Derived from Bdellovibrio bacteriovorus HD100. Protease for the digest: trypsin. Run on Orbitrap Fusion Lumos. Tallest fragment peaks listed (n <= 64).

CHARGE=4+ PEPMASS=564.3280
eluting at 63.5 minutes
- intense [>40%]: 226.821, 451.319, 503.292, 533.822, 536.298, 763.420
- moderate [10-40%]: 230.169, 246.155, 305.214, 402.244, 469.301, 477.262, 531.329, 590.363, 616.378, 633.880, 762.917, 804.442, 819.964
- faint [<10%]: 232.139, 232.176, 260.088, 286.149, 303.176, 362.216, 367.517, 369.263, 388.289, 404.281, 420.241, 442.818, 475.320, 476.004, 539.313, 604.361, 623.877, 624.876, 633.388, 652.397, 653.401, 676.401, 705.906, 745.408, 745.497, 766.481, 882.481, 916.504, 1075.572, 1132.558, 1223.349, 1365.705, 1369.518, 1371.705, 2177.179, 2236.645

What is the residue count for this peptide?
A total of 16 residues.

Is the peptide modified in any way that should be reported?
Yes, it carries a TMTpro tag on the N-terminus and a TMTpro tag on K1.

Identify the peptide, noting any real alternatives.
[+304.2071]-K[+304.2071]AEEISSGDLITVAGR
Assignment confidence: 0.99

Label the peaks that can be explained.
763.420 (b9^2+), 503.292 (y5), 533.822 (b4^2+), 590.363 (b5^2+), 616.378 (y6), 402.244 (y4), 469.301 (b3^2+), 633.880 (b6^2+), 819.964 (b10^2+), 305.214 (cleaved tag), 303.176 (y3), 624.876 (b6-18^2+), 286.149 (y3-17), 369.263 (b1^2+), 260.088 (SGD internal), 705.906 (b8^2+), 232.139 (y2), 1075.572 (y11)